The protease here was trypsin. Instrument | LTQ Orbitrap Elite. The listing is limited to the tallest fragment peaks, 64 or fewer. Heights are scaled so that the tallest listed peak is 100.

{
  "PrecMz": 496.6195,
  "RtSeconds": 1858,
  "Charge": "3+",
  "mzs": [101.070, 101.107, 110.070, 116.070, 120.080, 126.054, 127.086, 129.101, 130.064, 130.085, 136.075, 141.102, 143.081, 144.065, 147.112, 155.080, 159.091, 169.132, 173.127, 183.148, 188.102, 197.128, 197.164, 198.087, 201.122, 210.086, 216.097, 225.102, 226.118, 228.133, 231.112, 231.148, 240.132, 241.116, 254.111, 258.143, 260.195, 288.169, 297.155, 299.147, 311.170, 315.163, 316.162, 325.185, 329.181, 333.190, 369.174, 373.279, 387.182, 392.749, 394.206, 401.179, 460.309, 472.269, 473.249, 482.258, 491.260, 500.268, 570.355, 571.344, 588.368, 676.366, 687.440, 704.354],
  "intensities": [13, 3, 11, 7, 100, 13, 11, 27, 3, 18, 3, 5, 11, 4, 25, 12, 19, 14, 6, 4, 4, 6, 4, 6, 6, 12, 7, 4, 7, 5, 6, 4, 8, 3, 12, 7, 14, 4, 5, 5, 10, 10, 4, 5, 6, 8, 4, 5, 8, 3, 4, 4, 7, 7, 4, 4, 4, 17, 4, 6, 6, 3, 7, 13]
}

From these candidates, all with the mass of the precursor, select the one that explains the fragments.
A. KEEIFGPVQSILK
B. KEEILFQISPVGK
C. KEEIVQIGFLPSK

KEEIFGPVQSILK, choice A. b and y ions with a match: 11 for A, 4 for B and 4 for C.

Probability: 99%
Annotated peaks:
120.08  Imm-F
129.10  y1-H2O
147.11  y1
130.09  y1-NH3
500.27  b4
169.13  int PV-CO
260.20  y2
704.35  b6
101.07  Imm-Q
155.08  int GP
127.09  int GP-CO
315.16  b5-H2O^2+
311.17  int QSI-H2O
387.18  b3
240.13  b2-H2O
687.44  y6
216.10  int QS
258.14  b2
460.31  y4
197.13  int PV
329.18  int QSI
588.37  y5
173.13  int SI-CO
198.09  int QS-H2O
201.12  int SI
571.34  y5-NH3
228.13  int VQ
325.19  int PVQ
373.28  y3
570.36  y5-H2O
188.10  int QS-CO
482.26  b4-H2O
369.17  b3-H2O
101.11  a1
241.12  b2-NH3
676.37  a6
392.75  y7^2+